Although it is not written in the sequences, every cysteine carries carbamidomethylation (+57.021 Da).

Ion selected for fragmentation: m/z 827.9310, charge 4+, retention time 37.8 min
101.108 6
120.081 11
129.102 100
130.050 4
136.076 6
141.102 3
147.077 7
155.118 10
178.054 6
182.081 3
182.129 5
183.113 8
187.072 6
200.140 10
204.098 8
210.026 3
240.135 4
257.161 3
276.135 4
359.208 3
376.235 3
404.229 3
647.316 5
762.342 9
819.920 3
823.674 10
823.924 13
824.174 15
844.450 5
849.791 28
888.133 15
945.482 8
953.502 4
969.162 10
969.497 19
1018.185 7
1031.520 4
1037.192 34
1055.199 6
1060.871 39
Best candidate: KAGFAGDDAPRAVFPSIVGRPRHQGVMVGMGQ, strong, 90%
Theoretical neutral mass: 3307.6819 Da; Precursor error: +3.9 ppm; Matched intensity: 67%; Bonds covered: 11 of 31; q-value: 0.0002
Assignments:
147.077,y1
204.098,y2
953.502,y18(2+)
849.791,y24(3+)
888.133,y25(3+)
945.482,y27(3+)
969.162,y28(3+)
1018.185,y29(3+)
1037.192,y30(3+)
1060.871,y31(3+)
200.140,b2
257.161,b3
404.229,b4
647.316,b7
762.342,b8
844.450,b24(3+)
130.050,y1-NH3
187.072,y2-NH3
182.129,b2-H2O
183.113,b2-NH3
240.135,b3-NH3
120.081,b3-H2O(2+)
101.108,a1
376.235,a4
823.674,precursor-NH3(4+)
276.135,internal AGF
823.924,precursor-NH3(4+) isotope
824.174,precursor-NH3(4+) 2nd isotope
969.497,y28(3+) isotope

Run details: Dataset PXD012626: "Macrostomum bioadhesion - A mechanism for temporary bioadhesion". The material is from Macrostomum lignano. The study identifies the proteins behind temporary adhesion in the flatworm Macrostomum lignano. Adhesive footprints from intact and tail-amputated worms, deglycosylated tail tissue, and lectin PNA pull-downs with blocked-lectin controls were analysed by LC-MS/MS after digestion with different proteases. Experimental condition: strain: DV1; material: tail tissue; extract: deglycosylated. Digestion protease: Lys-N. Fragment spectra were generated by HCD and measured on Q Exactive.